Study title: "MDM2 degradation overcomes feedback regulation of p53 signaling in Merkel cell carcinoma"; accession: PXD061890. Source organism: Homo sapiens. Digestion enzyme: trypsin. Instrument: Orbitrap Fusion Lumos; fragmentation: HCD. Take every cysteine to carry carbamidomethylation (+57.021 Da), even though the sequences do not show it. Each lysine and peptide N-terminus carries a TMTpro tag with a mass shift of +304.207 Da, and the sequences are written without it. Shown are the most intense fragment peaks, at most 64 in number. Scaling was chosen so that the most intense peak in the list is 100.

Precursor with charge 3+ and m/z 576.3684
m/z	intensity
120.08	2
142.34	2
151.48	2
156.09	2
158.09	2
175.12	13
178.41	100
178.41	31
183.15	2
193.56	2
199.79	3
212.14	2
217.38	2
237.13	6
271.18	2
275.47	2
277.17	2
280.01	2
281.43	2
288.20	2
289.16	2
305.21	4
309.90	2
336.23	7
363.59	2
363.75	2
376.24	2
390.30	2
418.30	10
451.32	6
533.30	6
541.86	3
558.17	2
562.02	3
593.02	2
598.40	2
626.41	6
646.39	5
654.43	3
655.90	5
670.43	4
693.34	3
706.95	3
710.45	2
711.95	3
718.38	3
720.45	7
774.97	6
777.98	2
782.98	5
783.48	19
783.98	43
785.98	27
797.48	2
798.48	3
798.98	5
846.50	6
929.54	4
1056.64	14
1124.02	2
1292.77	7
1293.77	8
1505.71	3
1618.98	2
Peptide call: IPRPLSLIGSTLR (confidence 99%)
Formula: C72[13C]7H140N20[15N]2O20; Source protein: Dedicator of cytokinesis protein 10 (DOCK10, Q96BY6); Position in protein: 1313-1325; Taxon: Homo sapiens; Order taken from the database: P2-R3, P4-L5, S6-L7, S10-T11
Fragment assignments:
- 175.12: y1
- 288.20: y2
- 533.30: y5
- 646.39: y6
- 846.50: y8
- 1056.64: y10
- 418.30: b1
- 336.23: b3^2+
- 626.41: b9^2+
- 720.45: b11^2+
- 158.09: y1-NH3
- 271.18: y2-NH3
- 1292.77: y12-NH3
- 654.43: b3-NH3
- 376.24: b4-NH3^2+
- 390.30: a1
- 305.21: intact tag
- 1293.77: y12-NH3 M+1